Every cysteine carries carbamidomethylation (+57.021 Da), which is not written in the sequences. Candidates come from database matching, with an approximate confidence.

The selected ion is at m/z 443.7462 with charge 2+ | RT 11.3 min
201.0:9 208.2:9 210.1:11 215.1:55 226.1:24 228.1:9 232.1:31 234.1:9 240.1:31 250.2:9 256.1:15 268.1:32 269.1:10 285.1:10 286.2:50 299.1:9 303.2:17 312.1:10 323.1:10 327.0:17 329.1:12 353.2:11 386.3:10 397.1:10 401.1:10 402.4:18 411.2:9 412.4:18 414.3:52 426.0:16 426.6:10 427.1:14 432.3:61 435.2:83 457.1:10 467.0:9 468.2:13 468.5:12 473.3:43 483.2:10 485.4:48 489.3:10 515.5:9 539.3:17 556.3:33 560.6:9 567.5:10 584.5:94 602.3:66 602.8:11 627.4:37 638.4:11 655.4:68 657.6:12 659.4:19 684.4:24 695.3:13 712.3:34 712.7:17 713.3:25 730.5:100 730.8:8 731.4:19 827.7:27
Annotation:
m/z 232.1: y2
m/z 303.2: y3
m/z 402.4: y4
m/z 473.3: y5
m/z 602.3: y6
m/z 730.5: y7
m/z 285.1: b2
m/z 414.3: b3
m/z 485.4: b4
m/z 584.5: b5
m/z 655.4: b6
m/z 712.3: b7
m/z 397.1: b3-NH3
m/z 638.4: b6-NH3
m/z 695.3: b7-NH3
m/z 386.3: a3
m/z 435.2: p-H2O 2+
Peptide call: RQEAVAGR
Posterior probability: 99%
PTMs: none; Elemental formula: C35H63N15O12; Mass error: -0.2 ppm; Matched intensity: 46%; Bonds covered: 7 of 7; Organism: Homo sapiens; Residues whose order the peaks leave open: none

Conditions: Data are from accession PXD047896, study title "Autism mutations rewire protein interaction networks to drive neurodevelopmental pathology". The sample was taken from Homo sapiens. Cleavage enzyme: trypsin. The method of fragmentation was HCD. The fragment scans are low resolution (about ±0.5 m/z).